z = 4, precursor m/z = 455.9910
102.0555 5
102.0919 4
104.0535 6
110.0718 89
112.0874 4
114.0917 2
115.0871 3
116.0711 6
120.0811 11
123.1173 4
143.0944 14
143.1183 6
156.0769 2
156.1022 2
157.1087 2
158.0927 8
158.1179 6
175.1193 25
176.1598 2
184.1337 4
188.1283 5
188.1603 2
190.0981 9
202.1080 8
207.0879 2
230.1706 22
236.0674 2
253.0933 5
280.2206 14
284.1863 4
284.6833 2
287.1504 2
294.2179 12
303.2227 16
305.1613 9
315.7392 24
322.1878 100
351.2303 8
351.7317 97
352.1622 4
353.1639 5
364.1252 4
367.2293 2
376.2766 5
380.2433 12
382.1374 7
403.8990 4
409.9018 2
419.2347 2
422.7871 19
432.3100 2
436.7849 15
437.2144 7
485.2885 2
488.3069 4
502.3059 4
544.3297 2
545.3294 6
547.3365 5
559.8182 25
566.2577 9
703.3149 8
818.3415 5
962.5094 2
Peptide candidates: {"(tmt)-K(tmt)N(deam)GLMDHEDFR": "confident"}
Modifications: a TMT 6/10/11-plex tag on the N-terminus, a TMT 6/10/11-plex tag on K1 and deamidation on N2 | Precursor error: +3.1 ppm | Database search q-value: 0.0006 | Protein match: Alpha-actinin-2 (Actn2, Q9JI91) | Position in protein: 769-779 | Protein's organism: Mus musculus
Interpreted peaks: 175.1193 y1 +R; 322.1878 y2 +F; 437.2144 y3 +D; 566.2577 y4 +E; 703.3149 y5 +H; 352.1622 y5²⁺; 818.3415 y6 +D; 294.2179 b1²⁺ +(tmt)-K(tmt); 351.7317 b2²⁺ +N(deam); 380.2433 b3²⁺ +G; 436.7849 b4²⁺ +L; 502.3059 b5²⁺ +M; 559.8182 b6²⁺ +D; 419.2347 b7³⁺ +H; 157.1087 y1-H2O; 158.0927 y1-NH3; 305.1613 y2-NH3; 253.0933 DH internal; 364.1252 DHE-H2O internal; 382.1374 DHE internal; 102.0555 imm E; 104.0535 imm M; 110.0718 imm H; 112.0874 imm R-NH3; 120.0811 imm F; 230.1706 intact tag

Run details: The sample material stems from Mus musculus. Experimental condition: strain: C57BL/6 background; material: tibialis anterior muscle; health: mixed: healthy and Duchenne muscular dystrophy models; time: 80 weeks of age; multiplexed genotypes: wild type, mdx, mdx52 (3 mice each); fraction: IEF fraction 53. Digestion: trypsin. The spectra come from Q Exactive, and fragmentation was by HCD.